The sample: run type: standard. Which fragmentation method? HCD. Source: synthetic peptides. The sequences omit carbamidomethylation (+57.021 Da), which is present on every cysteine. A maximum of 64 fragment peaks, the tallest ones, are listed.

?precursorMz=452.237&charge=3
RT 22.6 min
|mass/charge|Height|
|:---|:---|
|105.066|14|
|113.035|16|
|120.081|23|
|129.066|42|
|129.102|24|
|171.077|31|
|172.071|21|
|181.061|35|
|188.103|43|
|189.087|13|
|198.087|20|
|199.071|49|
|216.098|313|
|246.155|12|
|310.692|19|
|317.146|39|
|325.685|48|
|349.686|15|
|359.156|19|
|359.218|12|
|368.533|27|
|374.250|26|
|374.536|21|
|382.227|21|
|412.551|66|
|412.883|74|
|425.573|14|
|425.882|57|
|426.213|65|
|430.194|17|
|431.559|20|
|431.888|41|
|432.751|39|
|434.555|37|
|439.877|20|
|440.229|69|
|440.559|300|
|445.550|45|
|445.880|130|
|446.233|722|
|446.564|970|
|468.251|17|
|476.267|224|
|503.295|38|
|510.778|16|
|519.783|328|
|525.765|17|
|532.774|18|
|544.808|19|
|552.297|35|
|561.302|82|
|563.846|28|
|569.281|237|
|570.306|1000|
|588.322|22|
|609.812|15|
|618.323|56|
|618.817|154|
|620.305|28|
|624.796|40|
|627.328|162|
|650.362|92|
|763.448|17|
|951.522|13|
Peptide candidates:
1. TNTSSTIFEKAR: 0.99
Modified residues: none
Bond coverage: 10 of 11
Fragment ions:
- 120.081: immonium F
- 171.077: internal-TS-H2O
- 188.103: a2
- 189.087: internal-TS
- 198.087: b2-H2O
- 199.071: b2-NH3
- 216.098: b2
- 246.155: y2
- 317.146: b3
- 325.685: y5^2
- 374.250: y3
- 382.227: y6^2
- 432.751: y7^2
- 446.233: p-H2O^3
- 446.564: p-NH3^3
- 476.267: y8^2
- 503.295: y4
- 510.778: y9-H2O^2
- 519.783: y9^2
- 561.302: y10-H2O^2
- 570.306: y10^2
- 618.323: y11-H2O^2
- 618.817: y11-NH3^2
- 627.328: y11^2
- 650.362: y5
- 763.448: y6
- 951.522: y8